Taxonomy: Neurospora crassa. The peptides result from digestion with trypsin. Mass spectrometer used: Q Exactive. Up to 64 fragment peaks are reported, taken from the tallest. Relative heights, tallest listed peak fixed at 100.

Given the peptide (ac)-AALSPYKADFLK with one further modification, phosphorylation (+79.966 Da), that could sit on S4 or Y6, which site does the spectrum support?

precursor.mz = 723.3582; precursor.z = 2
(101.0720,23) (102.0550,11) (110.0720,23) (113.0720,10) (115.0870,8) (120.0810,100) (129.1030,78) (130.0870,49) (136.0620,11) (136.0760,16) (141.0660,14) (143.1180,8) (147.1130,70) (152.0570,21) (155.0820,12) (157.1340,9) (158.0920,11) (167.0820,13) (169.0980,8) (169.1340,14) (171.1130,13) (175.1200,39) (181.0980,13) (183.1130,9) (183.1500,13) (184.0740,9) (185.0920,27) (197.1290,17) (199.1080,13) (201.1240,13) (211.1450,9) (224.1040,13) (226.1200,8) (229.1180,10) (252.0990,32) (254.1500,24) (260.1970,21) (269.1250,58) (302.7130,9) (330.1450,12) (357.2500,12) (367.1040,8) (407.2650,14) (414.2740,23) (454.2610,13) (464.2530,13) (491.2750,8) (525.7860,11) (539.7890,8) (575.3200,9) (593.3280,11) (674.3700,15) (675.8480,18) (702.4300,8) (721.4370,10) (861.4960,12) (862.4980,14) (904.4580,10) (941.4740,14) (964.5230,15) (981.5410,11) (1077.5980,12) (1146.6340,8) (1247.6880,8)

Placement on S4 fits y8++ at 491.2750 and y8 at 981.5410; placement on Y6 does not. The modification is placed on S4, which gives (ac)-AALS(ph)PYKADFLK.

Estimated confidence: confident
Fragment annotation:
147.11	y1
260.20	y2
407.27	y3
593.33	y5
981.54	y8
491.28	y8++
185.09	b2
129.10	y1-H2O
130.09	y1-NH3
575.32	y5-H2O
964.52	y8-NH3
525.79	y9-H3PO4++
167.08	b2-H2O
464.25	b5-H3PO4
941.47	b9-H3PO4
674.37	precursor-H3PO4++
120.08	imm(F)
136.08	imm(Y)